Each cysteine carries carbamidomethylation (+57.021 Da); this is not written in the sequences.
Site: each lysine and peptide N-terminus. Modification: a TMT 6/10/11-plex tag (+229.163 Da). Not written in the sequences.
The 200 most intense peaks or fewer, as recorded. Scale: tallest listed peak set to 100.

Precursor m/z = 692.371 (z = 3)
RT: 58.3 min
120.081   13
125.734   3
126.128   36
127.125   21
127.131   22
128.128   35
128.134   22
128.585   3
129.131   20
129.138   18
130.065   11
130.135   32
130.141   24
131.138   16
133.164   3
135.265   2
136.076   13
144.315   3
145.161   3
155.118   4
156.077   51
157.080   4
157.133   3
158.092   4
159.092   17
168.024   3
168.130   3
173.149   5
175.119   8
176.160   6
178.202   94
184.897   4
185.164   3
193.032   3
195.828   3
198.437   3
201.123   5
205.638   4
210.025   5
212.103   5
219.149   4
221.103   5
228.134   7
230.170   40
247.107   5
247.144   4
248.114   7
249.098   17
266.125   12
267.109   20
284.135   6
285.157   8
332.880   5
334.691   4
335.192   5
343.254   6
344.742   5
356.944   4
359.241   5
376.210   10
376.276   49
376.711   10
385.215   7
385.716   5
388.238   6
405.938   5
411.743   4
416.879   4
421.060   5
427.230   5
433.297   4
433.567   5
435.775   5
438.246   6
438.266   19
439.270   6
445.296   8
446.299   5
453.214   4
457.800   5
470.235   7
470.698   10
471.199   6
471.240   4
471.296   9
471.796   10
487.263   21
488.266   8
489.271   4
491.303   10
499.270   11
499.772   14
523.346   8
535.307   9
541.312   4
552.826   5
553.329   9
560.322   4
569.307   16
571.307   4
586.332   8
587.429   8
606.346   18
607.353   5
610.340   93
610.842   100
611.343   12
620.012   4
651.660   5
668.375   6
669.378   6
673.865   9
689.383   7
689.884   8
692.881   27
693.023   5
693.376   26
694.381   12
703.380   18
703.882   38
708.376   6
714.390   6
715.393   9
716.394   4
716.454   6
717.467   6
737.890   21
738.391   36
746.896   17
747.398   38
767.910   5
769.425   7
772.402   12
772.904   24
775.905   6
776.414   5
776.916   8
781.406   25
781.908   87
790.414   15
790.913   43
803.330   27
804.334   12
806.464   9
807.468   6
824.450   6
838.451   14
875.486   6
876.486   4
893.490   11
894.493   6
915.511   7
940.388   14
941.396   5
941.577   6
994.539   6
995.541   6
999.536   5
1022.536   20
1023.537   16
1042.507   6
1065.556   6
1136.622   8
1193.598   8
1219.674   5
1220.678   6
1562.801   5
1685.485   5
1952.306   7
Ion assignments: y1 +H = 156.077 | y2 +Q = 284.135 | b1 +K = 587.429 | b4(2+) +EPG = 435.775 | b5 +A = 941.577 | b5(2+) = 471.296 | b6(2+) +Y = 552.826 | b7 +D = 1219.674 | b7(2+) = 610.340 | b8(2+) +W = 703.380 | b9(2+) +S = 746.896 | b10(2+) +S = 790.414 | y2-H2O = 266.125 | y2-NH3 = 267.109 | b9-H2O(2+) = 737.890 | b10-NH3 = 1562.801 | b10-H2O(2+) = 781.406 | imm(Y) = 136.076 | imm(W) = 159.092 | tag ion = 230.170 | reporter = 126.128 | reporter = 127.125 | reporter = 127.131 | reporter = 128.128 | reporter = 128.134 | reporter = 129.131 | reporter = 129.138 | reporter = 130.135 | reporter = 130.141 | reporter = 131.138 | y1 iso1 = 157.080 | b5(2+) iso1 = 471.796 | b7(2+) iso1 = 610.842 | b7(2+) iso2 = 611.343 | b9-H2O(2+) iso1 = 738.391 | b7 iso1 = 1220.678
Match: KEPGAYDWSSIVQH
Probability: 0.99
Chemical formula: C89[13C]8H145N21[15N]2O27 | Cleavages seen: 10 of 13 | Species: Mus musculus | Measured neutral mass: 2074.091 Da | Order not fixed by the main ion series: E2-G4, I11-V12

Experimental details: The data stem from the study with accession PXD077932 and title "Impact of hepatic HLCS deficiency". The biological source of the sample is Mus musculus. Sample details: run type: fraction series; material: liver; genotype: Hlcs floxed; time: 24 h fasted; tmt mix: eGFP-injected control and iCre-injected Hlcs liver knockout; fraction: 6. Enzyme: trypsin. Tandem mass spectra were obtained on Orbitrap Fusion Lumos by means of HCD fragmentation.